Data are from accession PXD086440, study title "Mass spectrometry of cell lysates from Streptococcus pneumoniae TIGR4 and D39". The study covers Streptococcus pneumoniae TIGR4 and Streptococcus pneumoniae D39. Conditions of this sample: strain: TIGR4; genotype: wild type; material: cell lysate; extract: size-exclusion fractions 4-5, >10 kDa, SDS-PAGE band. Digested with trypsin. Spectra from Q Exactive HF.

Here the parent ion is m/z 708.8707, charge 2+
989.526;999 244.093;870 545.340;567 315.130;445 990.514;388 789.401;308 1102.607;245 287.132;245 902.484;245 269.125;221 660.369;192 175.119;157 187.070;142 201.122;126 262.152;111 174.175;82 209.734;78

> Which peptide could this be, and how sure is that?
ADGAISLEDGIISR (99%)

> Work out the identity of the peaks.
y9	989.526
b3	244.093
y5	545.340
b4	315.130
y7	789.401
y10	1102.607
a4	287.132
y8	902.484
y6	660.369
y1	175.119
b2	187.070
internal-IS	201.122
y2	262.152